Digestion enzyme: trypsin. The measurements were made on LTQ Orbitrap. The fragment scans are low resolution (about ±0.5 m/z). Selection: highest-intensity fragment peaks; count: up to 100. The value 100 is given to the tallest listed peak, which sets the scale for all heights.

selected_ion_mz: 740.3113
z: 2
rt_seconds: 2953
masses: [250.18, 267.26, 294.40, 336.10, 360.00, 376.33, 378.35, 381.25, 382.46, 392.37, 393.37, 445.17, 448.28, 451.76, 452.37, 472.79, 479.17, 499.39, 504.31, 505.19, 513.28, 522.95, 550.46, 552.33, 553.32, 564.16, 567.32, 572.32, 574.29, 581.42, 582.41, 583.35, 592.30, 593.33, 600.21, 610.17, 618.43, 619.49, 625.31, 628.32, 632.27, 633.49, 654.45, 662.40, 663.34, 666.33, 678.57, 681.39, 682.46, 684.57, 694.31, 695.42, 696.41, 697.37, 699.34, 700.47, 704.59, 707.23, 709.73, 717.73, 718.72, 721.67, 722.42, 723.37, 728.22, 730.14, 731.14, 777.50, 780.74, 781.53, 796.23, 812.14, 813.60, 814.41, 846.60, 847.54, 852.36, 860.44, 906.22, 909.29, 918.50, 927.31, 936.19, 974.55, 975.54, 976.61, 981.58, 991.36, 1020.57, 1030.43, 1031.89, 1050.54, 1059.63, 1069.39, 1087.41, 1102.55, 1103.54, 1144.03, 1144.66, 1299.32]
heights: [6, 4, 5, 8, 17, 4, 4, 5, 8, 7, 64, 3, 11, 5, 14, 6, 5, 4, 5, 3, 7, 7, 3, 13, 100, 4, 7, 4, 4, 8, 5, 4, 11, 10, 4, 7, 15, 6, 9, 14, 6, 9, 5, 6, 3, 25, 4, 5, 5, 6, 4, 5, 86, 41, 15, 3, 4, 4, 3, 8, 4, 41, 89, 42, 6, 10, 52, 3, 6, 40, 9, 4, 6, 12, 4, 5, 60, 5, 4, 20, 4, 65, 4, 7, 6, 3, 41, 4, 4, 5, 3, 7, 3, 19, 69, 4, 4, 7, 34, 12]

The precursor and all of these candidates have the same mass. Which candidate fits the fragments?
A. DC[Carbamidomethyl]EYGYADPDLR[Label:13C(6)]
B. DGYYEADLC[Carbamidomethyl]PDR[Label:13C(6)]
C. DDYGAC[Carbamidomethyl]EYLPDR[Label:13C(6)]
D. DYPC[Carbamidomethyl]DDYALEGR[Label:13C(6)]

B = DGYYEADLC[Carbamidomethyl]PDR[Label:13C(6)]. Matched ions (b and y): 5 for A, 18 for B, 6 for C and 5 for D.

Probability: 0.99
Matched peaks:
553.32	y(4)
1087.41	b(9)
927.31	b(8)
393.37	y(3)
852.36	y(7)
731.14	precursor-H2O++
981.58	y(8)
781.53	y(6)
1144.66	y(9)
666.33	y(5)
909.29	b(8)-H2O
1069.39	b(9)-H2O
699.34	b(6)
628.32	b(5)
814.41	b(7)
1299.32	b(11)
796.23	b(7)-H2O
336.10	b(3)
681.39	b(6)-H2O
499.39	b(4)
376.33	y(3)-NH3
600.21	a(5)
700.47	b(6) isotope